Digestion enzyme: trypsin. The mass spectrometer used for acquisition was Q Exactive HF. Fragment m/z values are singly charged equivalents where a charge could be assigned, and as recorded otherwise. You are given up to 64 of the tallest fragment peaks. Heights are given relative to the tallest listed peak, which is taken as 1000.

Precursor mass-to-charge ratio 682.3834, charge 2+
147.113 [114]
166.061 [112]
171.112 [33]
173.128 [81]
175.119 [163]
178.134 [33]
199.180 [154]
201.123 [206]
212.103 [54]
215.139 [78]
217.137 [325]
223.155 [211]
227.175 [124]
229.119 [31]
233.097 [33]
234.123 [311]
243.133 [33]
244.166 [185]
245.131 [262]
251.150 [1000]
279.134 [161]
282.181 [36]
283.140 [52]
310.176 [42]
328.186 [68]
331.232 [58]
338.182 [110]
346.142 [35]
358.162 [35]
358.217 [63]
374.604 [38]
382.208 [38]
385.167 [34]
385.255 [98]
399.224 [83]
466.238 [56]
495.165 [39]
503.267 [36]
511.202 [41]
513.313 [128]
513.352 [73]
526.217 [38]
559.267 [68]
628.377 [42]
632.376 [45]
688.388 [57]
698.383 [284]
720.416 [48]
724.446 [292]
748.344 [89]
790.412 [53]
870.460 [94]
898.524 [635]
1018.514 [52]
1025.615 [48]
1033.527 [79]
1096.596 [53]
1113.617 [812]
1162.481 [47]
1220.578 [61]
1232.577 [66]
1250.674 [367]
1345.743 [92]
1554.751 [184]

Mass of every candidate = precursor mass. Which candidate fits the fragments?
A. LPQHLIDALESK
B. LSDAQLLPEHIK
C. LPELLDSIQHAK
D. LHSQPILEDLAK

Best fit: D
The b and y ion matches total 2 for A, 3 for B, 2 for C and 10 for D.

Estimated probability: 99%
Peak identities:
- 147.113: y1 +K
- 331.232: y3 +LA
- 688.388: y6 +LED
- 898.524: y8 +PI
- 1113.617: y10 +SQ
- 1250.674: y11 +H
- 251.150: b2 +LH
- 338.182: b3 +S
- 466.238: b4 +Q
- 1033.527: b9
- 201.123: y2-NH3
- 1096.596: y10-NH3
- 223.155: a2
- 199.180: int IL-CO
- 215.139: int LE-CO
- 227.175: int IL
- 229.119: int DL
- 243.133: int LE
- 358.162: int LED